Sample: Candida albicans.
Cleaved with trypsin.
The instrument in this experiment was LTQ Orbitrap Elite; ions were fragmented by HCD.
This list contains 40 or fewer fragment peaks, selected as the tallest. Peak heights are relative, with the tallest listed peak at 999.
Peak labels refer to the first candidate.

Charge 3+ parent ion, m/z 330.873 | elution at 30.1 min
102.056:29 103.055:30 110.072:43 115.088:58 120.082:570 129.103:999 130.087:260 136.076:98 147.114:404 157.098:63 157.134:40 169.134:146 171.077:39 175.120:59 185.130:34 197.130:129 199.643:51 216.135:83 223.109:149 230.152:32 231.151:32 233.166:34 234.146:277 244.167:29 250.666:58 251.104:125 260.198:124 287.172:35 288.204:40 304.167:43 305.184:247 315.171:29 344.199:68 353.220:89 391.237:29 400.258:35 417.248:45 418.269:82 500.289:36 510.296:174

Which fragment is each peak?
147.11 (y1), 234.15 (y2), 305.18 (y3), 418.27 (y4), 230.15 (b2), 287.17 (b5^2+), 129.10 (y1-H2O), 130.09 (y1-NH3), 216.14 (y2-H2O), 400.26 (y4-H2O), 157.13 (internal IA-CO), 169.13 (internal PV-CO), 185.13 (internal IA), 197.13 (internal PV), 344.20 (internal PVF), 120.08 (F immonium)

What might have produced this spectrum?
TKPVFIASK (99%)

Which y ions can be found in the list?
y1, y2, y3 and y4.

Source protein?
Dithiol glutaredoxin (TTR1, Q5ABB1), residues 31 to 39.

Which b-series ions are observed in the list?
b2 and b5.